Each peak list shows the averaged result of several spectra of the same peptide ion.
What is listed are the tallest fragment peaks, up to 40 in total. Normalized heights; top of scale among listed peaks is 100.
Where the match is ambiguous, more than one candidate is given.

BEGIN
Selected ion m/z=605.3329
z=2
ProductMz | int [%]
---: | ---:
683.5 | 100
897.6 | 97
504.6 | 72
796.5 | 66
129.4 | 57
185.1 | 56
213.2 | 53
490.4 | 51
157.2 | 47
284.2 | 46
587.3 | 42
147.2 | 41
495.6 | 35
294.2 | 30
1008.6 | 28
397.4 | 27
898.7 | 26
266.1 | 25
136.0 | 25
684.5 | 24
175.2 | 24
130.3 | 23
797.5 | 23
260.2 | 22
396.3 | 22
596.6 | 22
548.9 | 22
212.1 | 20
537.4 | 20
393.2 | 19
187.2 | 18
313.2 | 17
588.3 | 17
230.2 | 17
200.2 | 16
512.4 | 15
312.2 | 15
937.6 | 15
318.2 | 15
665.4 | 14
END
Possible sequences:
  LAQTLGNDLHK (99%)
Mods: none | Matched intensity: 52%
What each peak is:
m/z 147.2: y1
m/z 157.2: a2
m/z 185.1: b2
m/z 284.2: y2
m/z 313.2: b3
m/z 396.3: b4-H2O
m/z 397.4: y3
m/z 512.4: y4
m/z 548.9: y10++
m/z 596.6: prec-H2O++
m/z 665.4: y6-H2O
m/z 683.5: y6
m/z 684.5: y6 isotope
m/z 796.5: y7
m/z 797.5: y7 isotope
m/z 897.6: y8
m/z 898.7: y8 isotope
m/z 1008.6: y9-NH3

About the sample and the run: Organism: Zea mays. MS/MS fragmentation: HCD. Fragment m/z values are accurate only to about 0.5.